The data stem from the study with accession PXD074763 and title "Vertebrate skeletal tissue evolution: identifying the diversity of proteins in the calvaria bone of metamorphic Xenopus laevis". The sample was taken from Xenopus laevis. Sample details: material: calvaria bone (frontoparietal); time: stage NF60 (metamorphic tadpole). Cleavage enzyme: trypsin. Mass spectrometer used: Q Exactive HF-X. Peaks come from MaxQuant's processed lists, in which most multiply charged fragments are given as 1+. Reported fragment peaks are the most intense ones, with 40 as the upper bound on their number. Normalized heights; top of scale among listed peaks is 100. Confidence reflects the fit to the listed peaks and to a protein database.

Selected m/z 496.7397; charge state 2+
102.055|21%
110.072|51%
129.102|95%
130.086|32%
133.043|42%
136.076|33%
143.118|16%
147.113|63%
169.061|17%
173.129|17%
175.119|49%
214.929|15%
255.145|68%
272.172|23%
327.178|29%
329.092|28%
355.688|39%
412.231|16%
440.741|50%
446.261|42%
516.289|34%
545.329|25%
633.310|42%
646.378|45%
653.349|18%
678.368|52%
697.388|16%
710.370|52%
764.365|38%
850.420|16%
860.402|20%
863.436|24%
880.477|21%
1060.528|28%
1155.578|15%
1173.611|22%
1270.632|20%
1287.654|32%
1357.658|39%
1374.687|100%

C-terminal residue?
Lysine (K).

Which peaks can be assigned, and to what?
* 147.113 = y1 +K
* 446.261 = y4 +DAI
* 545.329 = y5 +V
* 646.378 = y6 +T
* 863.436 = y8 +GC[Carbamidomethyl]
* 129.102 = y1-H2O
* 130.086 = y1-NH3
* 169.061 = b2-H2O
* 329.092 = b3-H2O
* 102.055 = a1
* 133.043 = imm(C(cam))

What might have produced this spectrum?
EGC[Carbamidomethyl]TVDAIK
P(correct): 0.99

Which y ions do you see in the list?
y1, y4, y5, y6 and y8.

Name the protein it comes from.
Collagen alpha-1(II) chain (col2a1.S, Q91718), residues 1308 to 1316; the same sequence is also encoded elsewhere (other genes: 2).

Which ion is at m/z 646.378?
The ion y6 gives the peak at m/z 646.378; it corresponds to the last 6 residues (TVDAIK), charge 1+.